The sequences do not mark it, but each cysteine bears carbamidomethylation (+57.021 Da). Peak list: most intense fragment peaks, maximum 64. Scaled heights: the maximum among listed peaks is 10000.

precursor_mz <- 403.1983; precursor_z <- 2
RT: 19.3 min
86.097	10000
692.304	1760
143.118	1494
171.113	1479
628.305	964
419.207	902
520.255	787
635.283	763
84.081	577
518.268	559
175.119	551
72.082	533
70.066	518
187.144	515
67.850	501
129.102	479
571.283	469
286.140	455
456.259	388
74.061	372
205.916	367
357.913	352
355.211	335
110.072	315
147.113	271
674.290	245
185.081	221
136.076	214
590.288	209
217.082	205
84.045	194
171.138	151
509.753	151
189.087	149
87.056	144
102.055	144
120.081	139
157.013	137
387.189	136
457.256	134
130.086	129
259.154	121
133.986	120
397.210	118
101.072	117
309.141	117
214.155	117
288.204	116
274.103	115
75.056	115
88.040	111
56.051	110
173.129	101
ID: LGDTPM[+15.9949]R
Match probability: 99%
PTMs: oxidation on M6 | Calculated monoisotopic mass: 804.3800 Da | Cleavages seen: 5 of 6 | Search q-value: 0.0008 | From protein: Uncharacterized protein (WBGene00277740, A0A454XSC0) | Protein positions: 64-70 | Species: Pristionchus pacificus | Precursor neutral mass: 804.382 Da
Assigned peaks: L/I immonium = 86.097 | y6 = 692.304 | a2 = 143.118 | b2 = 171.113 | y6-CH4SO = 628.305 | y3 = 419.207 | y4 = 520.255 | y5 = 635.283 | y1 = 175.119 | P immonium = 70.066 | y5-CH4SO = 571.283 | b3 = 286.140 | y4-CH4SO = 456.259 | T immonium = 74.061 | y3-CH4SO = 355.211 | y6-H2O = 674.290 | internal DT = 217.082 | internal DT-CO = 189.087 | b4 = 387.189 | y5-H2O++ = 309.141 | internal GDT = 274.103 | D immonium = 88.040

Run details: Species listed for the study: Caenorhabditis briggsae and Pristionchus pacificus. Experimental condition: material: whole animals (gravid adults); genotype: wild type; treatment: IgG control (rabbit IgG); time: adult; extract: immunoprecipitation. Cleavage enzyme: trypsin. Which instrument and fragmentation? Q Exactive Plus and HCD.